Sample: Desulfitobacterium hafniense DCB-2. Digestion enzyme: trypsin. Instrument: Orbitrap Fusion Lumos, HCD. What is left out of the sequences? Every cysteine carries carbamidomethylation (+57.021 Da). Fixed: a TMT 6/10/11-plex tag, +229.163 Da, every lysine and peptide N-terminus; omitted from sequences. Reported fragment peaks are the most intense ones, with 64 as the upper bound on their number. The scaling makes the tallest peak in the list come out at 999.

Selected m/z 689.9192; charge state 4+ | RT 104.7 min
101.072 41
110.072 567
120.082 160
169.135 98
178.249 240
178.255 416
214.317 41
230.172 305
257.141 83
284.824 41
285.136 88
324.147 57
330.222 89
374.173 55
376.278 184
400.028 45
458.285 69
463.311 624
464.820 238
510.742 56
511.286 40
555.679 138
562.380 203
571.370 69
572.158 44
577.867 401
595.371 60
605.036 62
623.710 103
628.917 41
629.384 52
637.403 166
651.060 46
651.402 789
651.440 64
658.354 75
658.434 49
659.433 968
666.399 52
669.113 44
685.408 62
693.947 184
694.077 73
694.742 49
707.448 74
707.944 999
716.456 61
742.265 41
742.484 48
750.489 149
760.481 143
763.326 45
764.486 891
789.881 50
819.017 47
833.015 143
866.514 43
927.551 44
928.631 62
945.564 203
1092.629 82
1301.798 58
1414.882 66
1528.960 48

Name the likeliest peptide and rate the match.
VELKPEFIIHFGQTPVSK
P(correct): 99%

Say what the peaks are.
376.278 y(1); 463.311 y(2); 562.380 y(3); 659.433 y(4); 330.222 y(4)^2; 760.481 y(5); 945.564 y(7); 1092.629 y(8); 458.285 b(2); 571.370 b(3); 928.631 b(4); 464.820 b(4)^2; 577.867 b(6)^2; 1301.798 b(7); 651.402 b(7)^2; 1414.882 b(8); 707.944 b(8)^2; 764.486 b(9)^2; 833.015 b(10)^2; 555.679 b(10)^3; 623.710 b(12)^3; 666.399 b(13)^3; 927.551 y(7)-H2O; 257.141 int. HF-CO; 285.136 int. HF; 374.173 int. PEF; 101.072 imm. Q; 110.072 imm. H; 120.082 imm. F; 230.172 cleaved tag

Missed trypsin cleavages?
It has none.